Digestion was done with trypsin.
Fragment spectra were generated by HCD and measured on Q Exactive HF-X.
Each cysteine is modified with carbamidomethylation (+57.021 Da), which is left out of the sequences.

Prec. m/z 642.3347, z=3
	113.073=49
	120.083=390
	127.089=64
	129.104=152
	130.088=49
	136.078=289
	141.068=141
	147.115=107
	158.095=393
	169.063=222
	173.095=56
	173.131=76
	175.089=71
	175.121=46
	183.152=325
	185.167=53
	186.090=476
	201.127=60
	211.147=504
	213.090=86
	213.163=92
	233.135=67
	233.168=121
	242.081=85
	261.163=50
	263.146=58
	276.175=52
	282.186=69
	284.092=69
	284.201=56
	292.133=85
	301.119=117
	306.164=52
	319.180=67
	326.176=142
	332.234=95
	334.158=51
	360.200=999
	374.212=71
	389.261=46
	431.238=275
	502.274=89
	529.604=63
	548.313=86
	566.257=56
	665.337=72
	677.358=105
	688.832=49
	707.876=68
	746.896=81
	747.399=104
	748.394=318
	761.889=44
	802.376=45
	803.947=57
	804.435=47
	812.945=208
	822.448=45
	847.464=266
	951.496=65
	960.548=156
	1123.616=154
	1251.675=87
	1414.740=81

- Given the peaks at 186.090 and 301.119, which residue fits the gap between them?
  The gap comes to 115.029. The residue that fits is aspartate (D), residue mass 115.027.

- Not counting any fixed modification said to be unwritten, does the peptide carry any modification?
  Negative.

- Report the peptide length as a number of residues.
  Residues: 17.

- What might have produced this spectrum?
  NADPLYQYLVAETDGKK
Assignment confidence: 0.99
Competing matches: none

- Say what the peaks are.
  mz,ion
147.12,y1
332.23,y3
548.31,y5
677.36,y6
748.39,y7
847.46,y8
960.55,y9
1123.62,y10
1251.68,y11
1414.74,y12
707.88,y12²⁺
812.95,y14²⁺
186.09,b2
301.12,b3
129.10,y1-H2O
130.09,y1-NH3
803.95,y14-H2O²⁺
804.44,y14-NH3²⁺
169.06,b2-NH3
284.09,b3-NH3
158.10,a2
284.20,int(LVA)
326.18,int(DPL)
374.21,int(PLY)
502.27,int(PLYQ)
665.34,int(PLYQY)
136.08,imm. Y

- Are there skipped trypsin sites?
  1 left uncut: after K16.

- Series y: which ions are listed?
  y1, y3, y5, y6, y7, y8, y9, y10, y11, y12 and y14.